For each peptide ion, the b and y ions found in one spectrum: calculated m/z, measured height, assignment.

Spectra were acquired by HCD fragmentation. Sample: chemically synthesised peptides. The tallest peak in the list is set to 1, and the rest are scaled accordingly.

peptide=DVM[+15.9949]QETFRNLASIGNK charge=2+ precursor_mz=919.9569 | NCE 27
(147.113) 0.37 y1
(261.156) 0.26 y2
(318.177) 1.00 y3
(362.138) 0.05 b3
(431.261) 0.26 y4
(518.293) 0.53 y5
(569.253) 0.11 b9++
(589.330) 0.21 y6
(619.239) 0.11 b5
(625.795) 0.11 b10++
(661.314) 0.11 b11++
(704.830) 0.05 b12++
(739.392) 0.11 y13++
(812.909) 0.53 y14++
(862.443) 0.53 y15++
(1023.456) 0.11 b8
(1137.499) 0.11 b9
(1220.675) 0.11 y11
(1250.583) 0.16 b10
(1321.620) 0.42 b11
(1349.717) 0.11 y12
(1408.653) 0.26 b12
(1521.737) 0.58 b13
(1578.758) 0.16 b14
(1692.801) 0.16 b15

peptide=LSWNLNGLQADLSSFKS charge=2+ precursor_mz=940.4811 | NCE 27
(201.123) 0.09 b2
(234.145) 0.57 y2
(381.213) 0.33 y3
(387.203) 0.11 b3
(468.245) 0.55 y4
(501.246) 0.67 b4
(555.277) 0.76 y5
(614.330) 0.47 b5
(668.361) 0.36 y6
(690.362) 0.05 y13++
(728.373) 0.20 b6
(747.383) 0.06 y14++
(783.388) 0.39 y7
(785.394) 0.11 b7
(840.423) 0.34 y15++
(854.425) 0.62 y8
(883.939) 0.05 y16++
(898.478) 0.11 b8
(982.484) 0.65 y9
(1026.537) 0.07 b9
(1095.568) 0.19 y10
(1097.574) 0.06 b10
(1152.589) 0.76 y11
(1212.601) 0.08 b11
(1266.632) 1.00 y12
(1325.685) 0.05 b12
(1379.717) 0.33 y13
(1412.717) 0.03 b13
(1493.759) 0.24 y14
(1499.749) 0.01 b14
(1646.817) 0.02 b15

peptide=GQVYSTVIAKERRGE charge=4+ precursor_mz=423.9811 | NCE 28
(148.060) 0.02 y1
(186.087) 0.29 b2
(259.146) 0.01 y4++
(285.156) 0.04 b3
(320.186) 0.04 y8+++
(353.209) 0.03 y9+++
(386.891) 0.02 y10+++
(387.714) 0.02 y6++
(415.902) 0.05 y11+++
(423.233) 0.26 y7++
(470.256) 0.11 y12+++
(479.775) 0.69 y8++
(503.279) 0.03 y13+++
(517.284) 0.03 y4
(529.309) 0.27 y9++
(579.833) 0.31 y10++
(623.349) 1.00 y11++
(704.881) 0.29 y12++

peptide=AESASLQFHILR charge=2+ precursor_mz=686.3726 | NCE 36
(175.119) 0.43 y1
(201.087) 0.87 b2
(288.119) 0.38 b3
(288.203) 0.36 y2
(359.156) 0.03 b4
(401.287) 0.35 y3
(407.240) 0.03 y6++
(446.188) 0.05 b5
(463.782) 0.08 y7++
(507.298) 0.13 y8++
(538.346) 0.62 y4
(542.817) 0.05 y9++
(559.272) 0.01 b6
(586.333) 0.07 y10++
(650.854) 0.02 y11++
(685.414) 0.85 y5
(813.473) 1.00 y6
(926.557) 0.53 y7
(971.458) 0.03 b9
(1013.589) 0.93 y8
(1084.626) 0.34 y9
(1171.658) 0.70 y10

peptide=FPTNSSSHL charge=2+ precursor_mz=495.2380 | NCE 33
(132.102) 0.04 y1
(245.128) 0.16 b2
(269.161) 0.30 y2
(346.176) 0.03 b3
(356.193) 0.09 y3
(373.177) 0.02 y7++
(421.704) 1.00 y8++
(429.691) 0.03 b8++
(443.225) 0.09 y4
(460.219) 0.01 b4
(530.257) 0.19 y5
(644.300) 0.40 y6
(721.315) 0.03 b7
(745.348) 0.72 y7
(842.400) 0.19 y8
(858.374) 0.01 b8